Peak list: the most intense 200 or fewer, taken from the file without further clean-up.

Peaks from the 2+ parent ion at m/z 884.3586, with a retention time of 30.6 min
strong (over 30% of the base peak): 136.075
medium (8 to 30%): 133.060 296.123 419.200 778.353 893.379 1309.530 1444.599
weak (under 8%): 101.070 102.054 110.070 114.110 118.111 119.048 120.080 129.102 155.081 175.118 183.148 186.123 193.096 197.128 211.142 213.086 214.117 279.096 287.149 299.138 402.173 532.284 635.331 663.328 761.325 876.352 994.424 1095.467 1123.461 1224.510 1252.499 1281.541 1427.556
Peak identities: 133.060: y1 +N | 296.123: y2 +Y | 419.200: b3 +RFD | 532.284: b4 +L | 663.328: b5 +M | 778.353: b6 +D | 893.379: b7 +D | 994.424: b8 +T | 1123.461: b9 +E | 1252.499: b10 +E | 1309.530: b11 +G | 279.096: y2-NH3 | 287.149: b2-NH3 | 402.173: b3-NH3 | 761.325: b6-NH3 | 876.352: b7-NH3 | 635.331: a5 | 1095.467: a9 | 1224.510: a10 | 1281.541: a11 | 102.054: Imm-E | 120.080: Imm-F | 136.075: Imm-Y
Possible peptides:
* RFDLMDDTEEGYYN (prob. 99%)
Modifications: none | Elemental formula: C76H106N18O29S | Theoretical neutral mass: 1766.7094 Da | Mass error: -3.8 ppm | Cleavages seen: 11 of 13 | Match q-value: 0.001 | Precursor neutral mass: 1766.703 Da | Peptide ends: one end was not made by the enzyme

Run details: Species in the dataset: Rattus norvegicus and Clonorchis sinensis. Sample details: time: adult stage. Protein digestion was performed with trypsin. Instrument = LTQ Orbitrap Elite.